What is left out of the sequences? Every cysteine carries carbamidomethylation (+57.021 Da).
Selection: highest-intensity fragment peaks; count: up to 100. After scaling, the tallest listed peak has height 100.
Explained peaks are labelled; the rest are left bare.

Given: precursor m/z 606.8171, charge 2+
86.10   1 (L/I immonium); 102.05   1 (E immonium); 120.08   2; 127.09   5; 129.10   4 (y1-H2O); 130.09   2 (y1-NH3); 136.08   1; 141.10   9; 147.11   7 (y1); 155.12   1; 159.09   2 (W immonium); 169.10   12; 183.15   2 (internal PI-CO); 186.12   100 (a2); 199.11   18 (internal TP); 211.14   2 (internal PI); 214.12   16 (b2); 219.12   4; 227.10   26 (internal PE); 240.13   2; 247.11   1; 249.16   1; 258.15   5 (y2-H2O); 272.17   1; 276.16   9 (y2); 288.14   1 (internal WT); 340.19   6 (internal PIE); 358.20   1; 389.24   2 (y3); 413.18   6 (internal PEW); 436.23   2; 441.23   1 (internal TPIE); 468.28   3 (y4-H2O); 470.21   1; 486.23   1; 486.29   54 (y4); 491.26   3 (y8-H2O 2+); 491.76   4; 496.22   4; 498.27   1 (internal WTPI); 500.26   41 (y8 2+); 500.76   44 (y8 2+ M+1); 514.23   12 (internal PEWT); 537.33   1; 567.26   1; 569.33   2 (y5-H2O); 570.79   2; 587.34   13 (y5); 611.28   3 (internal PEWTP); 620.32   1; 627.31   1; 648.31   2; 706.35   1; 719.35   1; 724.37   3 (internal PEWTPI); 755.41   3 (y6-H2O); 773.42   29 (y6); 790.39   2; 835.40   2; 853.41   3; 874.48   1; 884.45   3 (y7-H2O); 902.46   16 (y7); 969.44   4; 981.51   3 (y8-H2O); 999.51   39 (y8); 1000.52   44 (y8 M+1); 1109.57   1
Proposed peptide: NVPEWTPIEK
Reliability: 99%
Modified residues: none
Chemical formula: C56H85N13O17
Error: +0.8 ppm
Matched intensity: 87%
Bonds covered: 8 of 9
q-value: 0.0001

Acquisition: The biological source of the sample is Prevotella intermedia ATCC 25611 = DSM 20706. The sample: strain: ATCC 25611. Proteins were digested with trypsin. The spectra were recorded on Orbitrap Fusion Lumos.